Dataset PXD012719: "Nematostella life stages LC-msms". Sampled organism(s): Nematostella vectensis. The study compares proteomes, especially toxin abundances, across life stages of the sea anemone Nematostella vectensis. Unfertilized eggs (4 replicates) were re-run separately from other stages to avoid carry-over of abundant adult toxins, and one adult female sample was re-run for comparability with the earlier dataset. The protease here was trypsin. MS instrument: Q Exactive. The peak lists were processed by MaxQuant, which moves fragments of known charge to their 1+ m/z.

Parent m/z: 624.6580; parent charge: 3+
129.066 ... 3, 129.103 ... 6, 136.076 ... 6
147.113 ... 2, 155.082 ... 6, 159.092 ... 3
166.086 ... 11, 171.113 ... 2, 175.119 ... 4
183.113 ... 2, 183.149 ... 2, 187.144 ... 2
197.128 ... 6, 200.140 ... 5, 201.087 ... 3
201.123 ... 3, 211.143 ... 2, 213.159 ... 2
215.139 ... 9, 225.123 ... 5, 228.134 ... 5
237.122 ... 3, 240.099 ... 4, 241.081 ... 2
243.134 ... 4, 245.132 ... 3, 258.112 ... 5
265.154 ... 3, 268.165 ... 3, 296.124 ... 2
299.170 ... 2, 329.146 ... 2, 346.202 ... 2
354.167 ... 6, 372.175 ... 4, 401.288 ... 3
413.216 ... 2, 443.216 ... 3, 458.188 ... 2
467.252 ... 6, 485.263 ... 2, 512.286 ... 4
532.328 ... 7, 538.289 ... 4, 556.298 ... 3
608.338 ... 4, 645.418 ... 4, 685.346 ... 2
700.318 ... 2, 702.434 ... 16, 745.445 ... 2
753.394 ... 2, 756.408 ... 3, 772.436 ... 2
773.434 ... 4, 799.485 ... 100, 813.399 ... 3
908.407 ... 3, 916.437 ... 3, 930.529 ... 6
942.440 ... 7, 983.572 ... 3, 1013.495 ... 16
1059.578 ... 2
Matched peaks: y1+ +R = 175.12; y3+ +LL = 401.29; y4+ +M = 532.33; y5+ +L = 645.42; y6+ +G = 702.43; y7+ +P = 799.49; y8+ +M = 930.53; y9+ +E = 1059.58; b2+ +EI = 243.13; b3+ +E = 372.18; b4+ +I = 485.26; b5+ +A = 556.30; b6+ +E = 685.35; b7+ +Q = 813.40; b8+ +E = 942.44; b2-H2O+ = 225.12; b3-H2O+ = 354.17; b4-H2O+ = 467.25; b5-H2O+ = 538.29; a2+ = 215.14; PG internal = 155.08; GL internal = 171.11; AE internal = 201.09; LM internal = 245.13; PGL internal = 268.17; AEQ internal = 329.15; EIAE internal = 443.22; AEQE internal = 458.19
Shortlist: {"EIEIAEQEMPGLMLLR": 0.99}
Modifications: none
Intensity explained: 62%
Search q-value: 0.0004
Protein: Adenosylhomocysteinase (NEMVEDRAFT_v1g192745, A7SRK8)
Protein's organism: Nematostella vectensis
Measured neutral mass: 1870.952 Da
Residues the ladder does not order: E1-I2